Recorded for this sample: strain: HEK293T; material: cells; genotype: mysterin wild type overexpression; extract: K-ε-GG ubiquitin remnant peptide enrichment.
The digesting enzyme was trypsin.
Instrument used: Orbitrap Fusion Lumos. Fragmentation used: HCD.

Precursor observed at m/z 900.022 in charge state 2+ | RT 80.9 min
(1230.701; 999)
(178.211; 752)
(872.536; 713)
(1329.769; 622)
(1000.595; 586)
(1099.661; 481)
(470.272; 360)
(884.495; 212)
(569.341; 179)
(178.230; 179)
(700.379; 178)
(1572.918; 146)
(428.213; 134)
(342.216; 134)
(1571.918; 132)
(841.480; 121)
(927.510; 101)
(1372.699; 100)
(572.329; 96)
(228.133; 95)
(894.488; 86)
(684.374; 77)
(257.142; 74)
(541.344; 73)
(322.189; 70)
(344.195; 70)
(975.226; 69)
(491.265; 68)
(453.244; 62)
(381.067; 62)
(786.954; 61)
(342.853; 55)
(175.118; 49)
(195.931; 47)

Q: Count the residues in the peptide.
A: 14 residues.

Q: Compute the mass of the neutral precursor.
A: Mass (neutral) 1798.029 Da, computed as (m/z − 1.00728) × 2.

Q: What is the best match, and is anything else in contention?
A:
#1 VQK[GG]VMVQPINLIFR (0.99)

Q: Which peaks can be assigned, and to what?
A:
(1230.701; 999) y10
(178.211; 752) n/a
(872.536; 713) y7
(1329.769; 622) y11
(1000.595; 586) y8
(1099.661; 481) y9
(470.272; 360) b3
(884.495; 212) n/a
(569.341; 179) b4
(178.230; 179) n/a
(700.379; 178) b5
(1572.918; 146) y12 13C
(428.213; 134) n/a
(342.216; 134) internal K[GG]V
(1571.918; 132) y12
(841.480; 121) n/a
(927.510; 101) b7
(1372.699; 100) n/a
(572.329; 96) n/a
(228.133; 95) b2
(894.488; 86) n/a
(684.374; 77) n/a
(257.142; 74) n/a
(541.344; 73) a4
(322.189; 70) y2
(344.195; 70) n/a
(975.226; 69) n/a
(491.265; 68) n/a
(453.244; 62) b3-NH3
(381.067; 62) n/a
(786.954; 61) n/a
(342.853; 55) n/a
(175.118; 49) y1
(195.931; 47) n/a

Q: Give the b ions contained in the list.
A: b2, b3, b4, b5 and b7.

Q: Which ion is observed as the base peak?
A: The peak at m/z 1230.701 is assigned to y10, which represents the last 10 residues (MVQPINLIFR), charge 1+.

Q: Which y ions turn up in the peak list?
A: y1, y2, y7, y8, y9, y10, y11 and y12.